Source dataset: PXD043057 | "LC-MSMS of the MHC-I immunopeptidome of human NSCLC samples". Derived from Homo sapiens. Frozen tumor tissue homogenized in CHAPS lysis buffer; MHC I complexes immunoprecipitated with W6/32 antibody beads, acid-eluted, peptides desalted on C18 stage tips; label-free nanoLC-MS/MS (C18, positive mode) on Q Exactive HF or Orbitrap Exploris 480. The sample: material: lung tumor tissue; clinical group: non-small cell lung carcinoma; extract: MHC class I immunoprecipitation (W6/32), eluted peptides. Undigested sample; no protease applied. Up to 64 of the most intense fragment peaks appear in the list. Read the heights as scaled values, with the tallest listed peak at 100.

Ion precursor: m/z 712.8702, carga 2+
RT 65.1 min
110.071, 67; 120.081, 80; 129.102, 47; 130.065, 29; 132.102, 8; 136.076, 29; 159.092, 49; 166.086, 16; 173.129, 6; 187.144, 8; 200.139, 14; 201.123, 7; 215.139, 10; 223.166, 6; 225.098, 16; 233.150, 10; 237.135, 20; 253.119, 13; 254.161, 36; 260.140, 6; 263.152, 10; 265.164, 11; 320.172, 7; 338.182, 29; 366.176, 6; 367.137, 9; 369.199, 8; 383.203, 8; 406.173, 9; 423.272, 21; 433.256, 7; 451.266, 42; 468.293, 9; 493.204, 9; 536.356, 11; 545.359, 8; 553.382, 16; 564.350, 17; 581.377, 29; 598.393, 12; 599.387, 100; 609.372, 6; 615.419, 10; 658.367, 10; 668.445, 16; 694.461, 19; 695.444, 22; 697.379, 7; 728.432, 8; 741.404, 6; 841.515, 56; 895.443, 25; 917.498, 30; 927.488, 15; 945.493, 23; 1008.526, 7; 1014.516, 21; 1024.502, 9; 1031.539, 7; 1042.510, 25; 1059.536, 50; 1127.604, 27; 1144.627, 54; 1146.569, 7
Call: FPREKTWNISF
Assignment confidence: confident
Formula: C68H97N17O17; Monoisotopic mass: 1423.7248 Da; Share of listed intensity explained: 26%; Bonds covered: 6 of 10; Observed mass: 1423.726 Da; Residues the ladder does not order: F1-R3, E4-K5, T6-W7
What each peak is:
imm. F	120.08
imm. W	159.09
y1+	166.09
y2+	253.12
int. PRE	383.20
b5+	658.37
b6-H2O+	741.40
a7+	917.50
b7-H2O+	927.49
b7+	945.49
y8+	1024.50
a8+	1031.54
b8-NH3+	1042.51
b8+	1059.54